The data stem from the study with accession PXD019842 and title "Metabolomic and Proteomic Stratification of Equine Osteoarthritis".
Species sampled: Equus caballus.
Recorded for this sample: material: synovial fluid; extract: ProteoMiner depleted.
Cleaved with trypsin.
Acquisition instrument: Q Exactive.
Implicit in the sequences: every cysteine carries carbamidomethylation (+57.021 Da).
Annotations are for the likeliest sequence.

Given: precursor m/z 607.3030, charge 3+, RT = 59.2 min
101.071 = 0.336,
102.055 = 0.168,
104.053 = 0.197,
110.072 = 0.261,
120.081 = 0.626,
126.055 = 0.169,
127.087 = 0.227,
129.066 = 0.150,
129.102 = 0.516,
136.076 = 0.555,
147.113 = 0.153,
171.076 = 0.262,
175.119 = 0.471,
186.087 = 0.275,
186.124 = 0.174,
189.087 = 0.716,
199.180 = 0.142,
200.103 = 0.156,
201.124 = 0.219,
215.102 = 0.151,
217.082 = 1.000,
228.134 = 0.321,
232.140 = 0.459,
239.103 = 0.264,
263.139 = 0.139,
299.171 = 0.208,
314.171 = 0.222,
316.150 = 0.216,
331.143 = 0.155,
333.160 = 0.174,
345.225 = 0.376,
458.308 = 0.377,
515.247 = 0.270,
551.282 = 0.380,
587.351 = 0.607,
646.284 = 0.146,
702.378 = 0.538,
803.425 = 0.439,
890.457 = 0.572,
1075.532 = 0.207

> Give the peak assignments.
y1 (175.119) | y2 (232.140) | y3 (345.225) | y4 (458.308) | y5 (587.351) | y6 (702.378) | y7 (803.425) | y8 (890.457) | y10 (1075.532) | b2 (217.082) | b3 (316.150) | b5 (515.247) | b6 (646.284) | a2 (189.087) | int(GQ) (186.087) | int(QA) (200.103) | int(VQ) (228.134) | int(VQA) (299.171) | int(QAM) (331.143) | Q immonium (101.071) | E immonium (102.055) | M immonium (104.053)

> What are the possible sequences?
SEVQAMVGQSTDELLGR
Confidence: 0.99

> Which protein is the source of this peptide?
Apolipoprotein E (APOE, F6VBP9), residues 135 to 151.